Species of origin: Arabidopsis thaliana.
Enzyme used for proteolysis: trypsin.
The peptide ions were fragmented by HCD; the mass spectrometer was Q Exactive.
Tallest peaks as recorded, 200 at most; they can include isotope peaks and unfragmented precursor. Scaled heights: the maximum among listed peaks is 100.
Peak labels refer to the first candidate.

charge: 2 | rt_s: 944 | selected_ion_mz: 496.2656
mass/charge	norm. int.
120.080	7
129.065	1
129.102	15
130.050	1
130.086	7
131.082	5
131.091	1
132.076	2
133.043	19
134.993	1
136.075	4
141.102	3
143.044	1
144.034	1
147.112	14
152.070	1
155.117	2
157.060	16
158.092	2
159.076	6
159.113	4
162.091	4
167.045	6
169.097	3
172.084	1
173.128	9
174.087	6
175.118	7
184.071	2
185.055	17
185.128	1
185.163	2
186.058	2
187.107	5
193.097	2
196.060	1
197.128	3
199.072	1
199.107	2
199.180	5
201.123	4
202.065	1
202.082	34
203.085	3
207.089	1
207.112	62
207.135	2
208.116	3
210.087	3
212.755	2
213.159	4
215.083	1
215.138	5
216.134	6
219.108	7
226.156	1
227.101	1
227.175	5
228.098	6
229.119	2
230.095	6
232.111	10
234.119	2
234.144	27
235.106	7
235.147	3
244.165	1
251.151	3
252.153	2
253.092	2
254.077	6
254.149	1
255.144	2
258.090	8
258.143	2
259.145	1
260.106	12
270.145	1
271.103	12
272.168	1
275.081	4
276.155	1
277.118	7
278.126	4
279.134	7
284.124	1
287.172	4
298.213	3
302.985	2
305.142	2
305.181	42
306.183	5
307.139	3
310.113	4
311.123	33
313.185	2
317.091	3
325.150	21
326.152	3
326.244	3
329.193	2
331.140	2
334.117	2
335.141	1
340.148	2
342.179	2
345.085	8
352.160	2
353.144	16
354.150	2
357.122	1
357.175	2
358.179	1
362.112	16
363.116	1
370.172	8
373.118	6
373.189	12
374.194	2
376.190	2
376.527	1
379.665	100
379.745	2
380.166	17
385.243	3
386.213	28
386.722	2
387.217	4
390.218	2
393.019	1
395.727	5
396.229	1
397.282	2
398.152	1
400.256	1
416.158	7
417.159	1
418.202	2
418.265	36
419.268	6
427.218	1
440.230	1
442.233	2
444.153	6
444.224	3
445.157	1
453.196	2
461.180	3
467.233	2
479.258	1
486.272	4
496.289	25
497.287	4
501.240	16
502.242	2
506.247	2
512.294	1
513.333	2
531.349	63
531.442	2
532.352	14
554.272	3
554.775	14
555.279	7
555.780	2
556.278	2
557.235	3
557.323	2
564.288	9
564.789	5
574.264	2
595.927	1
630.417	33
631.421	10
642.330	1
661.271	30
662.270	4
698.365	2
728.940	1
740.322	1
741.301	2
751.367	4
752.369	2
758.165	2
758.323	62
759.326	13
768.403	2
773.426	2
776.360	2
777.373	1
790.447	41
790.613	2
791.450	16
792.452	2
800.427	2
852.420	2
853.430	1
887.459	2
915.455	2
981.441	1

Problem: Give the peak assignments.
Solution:
- 129.102: y1-H2O
- 130.086: y1-NH3
- 131.091: y1-NH3+i
- 133.043: C(cam) immonium
- 147.112: y1
- 174.087: a2
- 184.071: b2-H2O
- 185.055: b2-NH3
- 186.058: b2-NH3+i
- 201.123: y4-NH3(2+)
- 202.082: b2
- 203.085: b2+i
- 216.134: y2-H2O
- 234.144: y2
- 235.147: y2+i
- 287.172: y3-H2O
- 298.213: internal IIA
- 305.181: y3
- 306.183: y3+i
- 326.244: internal VII
- 334.117: a3
- 345.085: b3-NH3
- 362.112: b3
- 363.116: b3+i
- 373.189: internal C[Carbamidomethyl]VI
- 374.194: internal C[Carbamidomethyl]VI+i
- 385.243: internal IIAS
- 386.722: y7-H2O(2+)
- 395.727: y7(2+)
- 396.229: y7(2+)+i
- 397.282: internal VIIA
- 400.256: y4-H2O
- 418.265: y4
- 419.268: y4+i
- 444.153: b4-NH3
- 445.157: b4-NH3+i
- 461.180: b4
- 486.272: internal C[Carbamidomethyl]VII
- 513.333: y5-H2O
- 531.349: y5
- 532.352: y5+i
- 557.235: b5-NH3
- 574.264: b5
- 630.417: y6
- 631.421: y6+i
- 773.426: y7-NH3
- 790.447: y7
- 791.450: y7+i
- 792.452: y7+2i
- 887.459: y8-NH3

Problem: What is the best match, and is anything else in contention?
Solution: SNC[Carbamidomethyl]VIIASK - 99%

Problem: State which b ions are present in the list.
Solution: b2, b3, b4 and b5.

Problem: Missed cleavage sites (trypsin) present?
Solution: Count: 0.

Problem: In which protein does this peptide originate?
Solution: Photosynthetic NDH subunit of subcomplex B 1, chloroplastic (PNSB1, Q9S9N6), residues 427 to 435; number of other genes with the same peptide: 2.

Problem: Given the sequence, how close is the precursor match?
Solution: From the calculated m/z, 496.2657, an error of -0.2 ppm follows.